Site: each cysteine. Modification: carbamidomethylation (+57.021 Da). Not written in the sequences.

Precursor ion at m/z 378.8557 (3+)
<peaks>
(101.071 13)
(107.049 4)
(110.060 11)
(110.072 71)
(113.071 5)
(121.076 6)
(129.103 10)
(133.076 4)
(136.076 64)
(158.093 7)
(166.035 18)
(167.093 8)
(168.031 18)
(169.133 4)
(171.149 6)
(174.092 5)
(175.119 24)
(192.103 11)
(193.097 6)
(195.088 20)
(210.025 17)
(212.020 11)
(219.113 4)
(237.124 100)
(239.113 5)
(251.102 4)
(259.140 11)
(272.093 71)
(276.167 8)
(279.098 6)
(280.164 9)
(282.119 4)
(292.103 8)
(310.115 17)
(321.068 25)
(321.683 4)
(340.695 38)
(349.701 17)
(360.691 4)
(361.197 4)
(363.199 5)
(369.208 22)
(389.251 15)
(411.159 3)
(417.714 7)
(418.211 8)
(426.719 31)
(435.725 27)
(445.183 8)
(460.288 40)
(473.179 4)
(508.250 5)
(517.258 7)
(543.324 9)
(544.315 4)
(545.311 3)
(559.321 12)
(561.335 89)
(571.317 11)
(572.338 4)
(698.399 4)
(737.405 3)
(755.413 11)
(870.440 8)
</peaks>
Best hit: TYDGHTALTR
Certainty: 0.99
Alternatives: none found
Calculated mass: 1133.5465 Da
Error: -1.1 ppm
Matched intensity: 66%
Bond coverage: 9 of 9
Residues the ladder does not order: none
Ion assignments: 175.12 y1, 276.17 y2, 389.25 y3, 460.29 y4, 561.34 y5, 698.40 y6, 349.70 y6++, 755.41 y7, 870.44 y8, 435.73 y8++, 517.26 y9++, 158.09 y1-NH3, 259.14 y2-NH3, 543.32 y5-H2O, 544.32 y5-NH3, 340.70 y6-H2O++, 737.41 y7-H2O, 369.21 y7-H2O++, 426.72 y8-H2O++, 508.25 y9-H2O++, 237.12 a2, 167.09 int(GH-CO), 195.09 int(GH), 239.11 int(HT), 251.10 int(YD-CO), 279.10 int(YD), 310.12 int(DGH), 473.18 int(YDGH), 110.07 Imm-H, 136.08 Imm-Y

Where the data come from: The protease here was trypsin. Fragmentation by HCD; spectra measured on Q Exactive.